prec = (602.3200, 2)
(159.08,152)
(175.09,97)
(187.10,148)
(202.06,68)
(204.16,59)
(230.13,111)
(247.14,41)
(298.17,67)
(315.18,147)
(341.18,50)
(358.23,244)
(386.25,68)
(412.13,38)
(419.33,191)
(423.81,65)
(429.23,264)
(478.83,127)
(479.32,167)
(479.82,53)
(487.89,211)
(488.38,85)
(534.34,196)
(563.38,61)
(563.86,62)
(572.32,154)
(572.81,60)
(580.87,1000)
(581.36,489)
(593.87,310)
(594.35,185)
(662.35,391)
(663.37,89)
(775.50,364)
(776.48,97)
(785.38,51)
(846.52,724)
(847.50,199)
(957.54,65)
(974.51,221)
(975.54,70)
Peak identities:
- y1 +R, 175.09
- y3 +LM, 419.33
- y4 +D, 534.34
- y5 +K, 662.35
- y6 +I, 775.50
- y7 +A, 846.52
- y7^2, 423.81
- y8 +Q, 974.51
- y8^2, 487.89
- b1 +[Carbamyl]-W, 230.13
- b2 +Q, 358.23
- b3 +A, 429.23
- b6 +IKD, 785.38
- y8-NH3, 957.54
- y8-H2O^2, 478.83
- b2-NH3, 341.18
- b3-NH3, 412.13
- a1, 202.06
- immonium W, 159.08
- y5 13C, 663.37
- y6 13C, 776.48
- y7 13C, 847.50
- y8 13C, 975.54
Putative peptide: [Carbamyl]-WQAIKDLMR
Match probability: 0.85
Competing matches: none
Chemical formula: C53H86N16O14S
Monoisotopic mass: 1202.6230 Da
Precursor mass error: +2.0 ppm
Share of listed intensity explained: 56%
Bond coverage: 7 of 8
Protein: Myelin expression factor 2 (MYEF2, Q9P2K5)
Species: Homo sapiens
Neutral mass: 1202.625 Da
Stretches of unproven order: L7-M8

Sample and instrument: The sample comes from Homo sapiens. The proteins had been digested by trypsin. Acquisition: HCD on Orbitrap Fusion Lumos. Expect fragment mass errors of up to 0.5 m/z.